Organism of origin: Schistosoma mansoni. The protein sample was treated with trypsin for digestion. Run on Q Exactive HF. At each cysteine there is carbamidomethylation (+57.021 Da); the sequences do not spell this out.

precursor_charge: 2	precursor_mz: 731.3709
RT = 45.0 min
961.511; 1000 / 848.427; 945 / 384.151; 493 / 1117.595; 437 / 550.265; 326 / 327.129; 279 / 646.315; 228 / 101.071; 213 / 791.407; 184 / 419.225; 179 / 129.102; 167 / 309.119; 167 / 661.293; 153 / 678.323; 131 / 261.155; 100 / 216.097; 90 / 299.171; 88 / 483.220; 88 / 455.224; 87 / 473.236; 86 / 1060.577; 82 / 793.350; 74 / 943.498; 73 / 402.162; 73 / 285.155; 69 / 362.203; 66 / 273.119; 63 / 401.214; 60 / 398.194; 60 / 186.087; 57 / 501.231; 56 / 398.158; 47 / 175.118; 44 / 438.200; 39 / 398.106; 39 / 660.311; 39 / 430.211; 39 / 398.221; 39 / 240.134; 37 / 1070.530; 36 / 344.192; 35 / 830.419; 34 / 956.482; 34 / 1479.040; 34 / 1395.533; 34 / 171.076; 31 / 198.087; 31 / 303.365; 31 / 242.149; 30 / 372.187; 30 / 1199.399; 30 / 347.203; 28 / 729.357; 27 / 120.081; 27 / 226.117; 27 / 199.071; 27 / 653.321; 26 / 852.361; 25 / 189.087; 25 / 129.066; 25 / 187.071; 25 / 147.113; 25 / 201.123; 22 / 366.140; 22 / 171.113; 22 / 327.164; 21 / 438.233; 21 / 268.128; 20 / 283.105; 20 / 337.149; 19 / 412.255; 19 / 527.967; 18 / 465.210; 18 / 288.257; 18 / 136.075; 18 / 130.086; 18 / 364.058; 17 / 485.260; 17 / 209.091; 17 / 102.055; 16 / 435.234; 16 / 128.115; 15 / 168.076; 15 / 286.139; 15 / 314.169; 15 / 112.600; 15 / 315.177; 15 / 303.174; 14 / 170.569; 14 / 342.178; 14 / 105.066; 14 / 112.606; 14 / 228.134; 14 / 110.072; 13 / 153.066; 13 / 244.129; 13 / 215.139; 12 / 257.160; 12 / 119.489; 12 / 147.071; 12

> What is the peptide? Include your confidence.
ESQGVIGLQMGTNK (0.99)

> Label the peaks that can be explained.
101.071: imm. Q
102.055: a1
129.102: y1-H2O
130.086: y1-NH3
147.113: y1
171.113: internal-IG
186.087: internal-QG
189.087: a2
198.087: internal-SQ-H2O
199.071: b2-H2O
216.097: internal-SQ
242.149: internal-LQ
244.129: y2-NH3
261.155: y2
273.119: internal-SQG
285.155: internal-QGV
299.171: internal-GLQ
327.129: b3-H2O
344.192: y3-H2O
362.203: y3
372.187: internal-SQGV
384.151: b4-H2O
401.214: y4-H2O
402.162: b4
412.255: internal-IGLQ
419.225: y4
430.211: internal-GLQM
473.236: a5
483.220: b5-H2O
501.231: b5
550.265: y5
653.321: b7-H2O
660.311: y6-H2O
661.293: y6-NH3
678.323: y6
791.407: y7
830.419: y8-H2O
848.427: y8
943.498: y9-H2O
961.511: y9
1060.577: y10
1117.595: y11